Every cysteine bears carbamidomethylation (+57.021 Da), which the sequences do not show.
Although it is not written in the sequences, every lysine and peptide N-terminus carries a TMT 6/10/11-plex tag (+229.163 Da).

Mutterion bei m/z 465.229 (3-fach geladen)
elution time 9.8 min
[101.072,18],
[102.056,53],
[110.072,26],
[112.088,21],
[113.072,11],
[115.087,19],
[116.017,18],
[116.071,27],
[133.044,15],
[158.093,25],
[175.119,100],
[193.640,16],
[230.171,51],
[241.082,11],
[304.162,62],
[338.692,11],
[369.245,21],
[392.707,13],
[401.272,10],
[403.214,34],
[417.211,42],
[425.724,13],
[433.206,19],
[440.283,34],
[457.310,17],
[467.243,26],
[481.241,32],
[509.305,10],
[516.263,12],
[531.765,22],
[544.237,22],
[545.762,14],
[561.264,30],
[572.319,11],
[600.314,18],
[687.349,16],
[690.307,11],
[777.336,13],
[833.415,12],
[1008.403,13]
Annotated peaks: 175.119 y1 | 304.162 y2 | 433.206 y3 | 561.264 y4 | 690.307 y5 | 777.336 y6 | 1008.403 y8 | 193.640 b1++ | 457.310 b2 | 833.415 b5 | 417.211 b5++ | 481.241 b6++ | 545.762 b7++ | 158.093 y1-NH3 | 544.237 y4-NH3 | 440.283 b2-NH3 | 600.314 b3-NH3 | 687.349 b4-NH3 | 101.072 immonium Q | 102.056 immonium E | 112.088 immonium R-NH3 | 133.044 immonium C(cam) | 230.171 intact tag
Ranking:
1. RACSEQEER: 99%
Calculated mass: 1392.6619 Da; Explained intensity: 69%; Cleavages seen: 8 of 8; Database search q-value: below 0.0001; Species: Mus musculus; Residues the ladder does not order: none

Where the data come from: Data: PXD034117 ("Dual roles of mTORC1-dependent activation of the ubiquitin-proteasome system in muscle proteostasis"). The sample was prepared from Mus musculus. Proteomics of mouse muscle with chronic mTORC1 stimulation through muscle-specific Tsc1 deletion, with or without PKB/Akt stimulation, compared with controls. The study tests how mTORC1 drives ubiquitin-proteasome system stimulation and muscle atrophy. Recorded for this sample: material: skeletal muscle. Digested with trypsin. Source instrument: Q Exactive HF.